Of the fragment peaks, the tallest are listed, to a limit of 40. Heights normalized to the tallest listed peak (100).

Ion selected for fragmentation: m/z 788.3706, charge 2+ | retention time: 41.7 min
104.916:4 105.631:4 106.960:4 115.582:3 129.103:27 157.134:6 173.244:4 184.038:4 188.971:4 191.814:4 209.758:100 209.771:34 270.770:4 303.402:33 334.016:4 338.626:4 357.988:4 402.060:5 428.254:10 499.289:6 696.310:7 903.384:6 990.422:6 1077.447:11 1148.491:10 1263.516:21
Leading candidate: ALKDASSDSGPDEQR
Certainty: 90%
Mods: none
Formula: C62H102N20O28
Matched intensity: 25%
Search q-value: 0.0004
Protein: LD37516p (Dmel\CG11771, Q9VC06)
Taxon: Drosophila melanogaster
Observed mass: 1574.727 Da
Stretches of unproven order: A1-L2, D8-R15
Ion assignments:
a2	157.134
b4	428.254
b5	499.289
y13++	696.310
y8	903.384
y9	990.422
y10	1077.447
y11	1148.491
y12	1263.516

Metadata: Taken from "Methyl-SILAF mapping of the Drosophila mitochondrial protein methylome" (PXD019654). Organism(s): Drosophila melanogaster. Cleavage enzyme: trypsin. The experiment used HCD for fragmentation.